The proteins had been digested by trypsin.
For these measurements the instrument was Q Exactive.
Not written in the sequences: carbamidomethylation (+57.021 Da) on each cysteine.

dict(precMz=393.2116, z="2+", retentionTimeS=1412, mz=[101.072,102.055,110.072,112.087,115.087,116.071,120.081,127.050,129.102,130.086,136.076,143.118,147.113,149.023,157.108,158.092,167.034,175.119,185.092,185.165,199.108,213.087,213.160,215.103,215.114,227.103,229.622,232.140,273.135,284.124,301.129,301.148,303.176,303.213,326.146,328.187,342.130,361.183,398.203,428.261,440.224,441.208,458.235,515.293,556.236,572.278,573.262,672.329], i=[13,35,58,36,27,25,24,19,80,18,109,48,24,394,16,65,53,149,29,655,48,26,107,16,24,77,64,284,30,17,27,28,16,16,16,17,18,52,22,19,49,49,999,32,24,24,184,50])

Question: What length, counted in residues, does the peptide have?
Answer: Residue count: 7.

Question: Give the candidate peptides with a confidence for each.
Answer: LVDPEGR
Reliability: almost certain
Lower-ranked matches: none

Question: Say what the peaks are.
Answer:
- 175.119: y(1) +R
- 232.140: y(2) +G
- 361.183: y(3) +E
- 458.235: y(4) +P
- 229.622: y(4)++
- 573.262: y(5) +D
- 672.329: y(6) +V
- 213.160: b(2) +LV
- 328.187: b(3) +D
- 157.108: y(1)-H2O
- 158.092: y(1)-NH3
- 215.114: y(2)-NH3
- 440.224: y(4)-H2O
- 441.208: y(4)-NH3
- 556.236: y(5)-NH3
- 185.165: a(2)
- 185.092: internal DP-CO
- 199.108: internal PE-CO
- 213.087: internal DP
- 215.103: internal VD
- 227.103: internal PE
- 284.124: internal PEG
- 342.130: internal DPE
- 102.055: imm. E
- 112.087: imm. R-NH3

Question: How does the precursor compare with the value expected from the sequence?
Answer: The calculated value is m/z 393.2112, and the resulting error is +0.9 ppm.

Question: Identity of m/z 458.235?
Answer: The signal at m/z 458.235 is annotated y(4): the last 4 residues (PEGR), charge 1+.